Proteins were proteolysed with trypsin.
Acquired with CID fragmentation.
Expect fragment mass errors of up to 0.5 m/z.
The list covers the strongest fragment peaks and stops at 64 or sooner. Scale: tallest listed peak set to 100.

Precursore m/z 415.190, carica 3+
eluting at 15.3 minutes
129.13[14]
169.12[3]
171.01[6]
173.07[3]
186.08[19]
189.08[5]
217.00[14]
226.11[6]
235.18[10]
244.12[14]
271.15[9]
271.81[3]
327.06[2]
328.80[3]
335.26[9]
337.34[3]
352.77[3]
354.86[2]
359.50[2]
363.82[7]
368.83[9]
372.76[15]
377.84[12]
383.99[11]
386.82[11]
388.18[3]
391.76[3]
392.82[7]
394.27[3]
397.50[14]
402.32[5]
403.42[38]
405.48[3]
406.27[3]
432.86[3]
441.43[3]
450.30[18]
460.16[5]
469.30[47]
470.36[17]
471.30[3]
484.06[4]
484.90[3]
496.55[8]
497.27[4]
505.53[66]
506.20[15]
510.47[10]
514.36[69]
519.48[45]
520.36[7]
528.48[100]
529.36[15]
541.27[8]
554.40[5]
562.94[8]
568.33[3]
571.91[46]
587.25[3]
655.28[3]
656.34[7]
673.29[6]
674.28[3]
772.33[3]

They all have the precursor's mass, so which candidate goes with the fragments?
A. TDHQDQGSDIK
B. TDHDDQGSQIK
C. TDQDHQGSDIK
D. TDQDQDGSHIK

Answer: D
Matched ions (b and y): 5 for A, 6 for B, 8 for C and 12 for D.

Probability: 99%
Marked peaks: 397.50 is y3, 541.27 is y5, 271.15 is y5++, 656.34 is y6, 328.80 is y6++, 392.82 is y7++, 450.30 is y8++, 514.36 is y9++, 571.91 is y10++, 217.00 is b2, 460.16 is b4, 129.13 is y1-H2O, 562.94 is y10-H2O++, 189.08 is a2